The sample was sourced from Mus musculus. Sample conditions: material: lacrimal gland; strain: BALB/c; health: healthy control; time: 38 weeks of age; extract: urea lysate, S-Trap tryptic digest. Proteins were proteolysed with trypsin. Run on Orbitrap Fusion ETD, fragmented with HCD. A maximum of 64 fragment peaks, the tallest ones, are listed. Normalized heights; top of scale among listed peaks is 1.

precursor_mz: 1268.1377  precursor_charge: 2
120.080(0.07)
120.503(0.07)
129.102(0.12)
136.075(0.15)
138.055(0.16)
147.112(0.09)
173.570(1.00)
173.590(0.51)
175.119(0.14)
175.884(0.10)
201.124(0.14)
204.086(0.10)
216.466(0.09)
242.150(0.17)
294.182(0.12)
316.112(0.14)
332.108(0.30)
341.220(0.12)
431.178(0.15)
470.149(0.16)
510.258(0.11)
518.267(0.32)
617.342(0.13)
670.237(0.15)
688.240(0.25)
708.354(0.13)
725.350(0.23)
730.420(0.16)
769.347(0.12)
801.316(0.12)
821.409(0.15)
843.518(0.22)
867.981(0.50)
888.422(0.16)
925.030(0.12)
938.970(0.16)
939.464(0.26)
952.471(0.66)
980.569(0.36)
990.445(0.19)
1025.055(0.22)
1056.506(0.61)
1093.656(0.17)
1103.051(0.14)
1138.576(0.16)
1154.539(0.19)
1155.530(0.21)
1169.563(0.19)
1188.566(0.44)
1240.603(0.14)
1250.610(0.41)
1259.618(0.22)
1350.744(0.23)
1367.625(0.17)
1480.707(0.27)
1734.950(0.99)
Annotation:
mz,ion
175.12,y(1) +R
518.27,y(4) +QNT
617.34,y(5) +V
730.42,y(6) +L
843.52,y(7) +L
980.57,y(8) +H
1093.66,y(9) +L
1350.74,y(11) +QE
1734.95,y(15)
867.98,y(15)^2
688.24,b(6)
801.32,b(7) +L
470.15,b(4)-18
670.24,b(6)-18
1259.62,precursor-17^2
316.11,internal DEA
341.22,internal LVQ
Peptide: EDQDEALPSSIQELHLLVQNTR
Confidence: fairly high
Elemental formula: C107H175N31O40
Calculated mass: 2534.2613 Da
Precursor error: -0.2 ppm
Bond coverage: 10 of 21
Order not shown by the fragments: E1-A6, P8-I11, Q12-E13, Q19-T21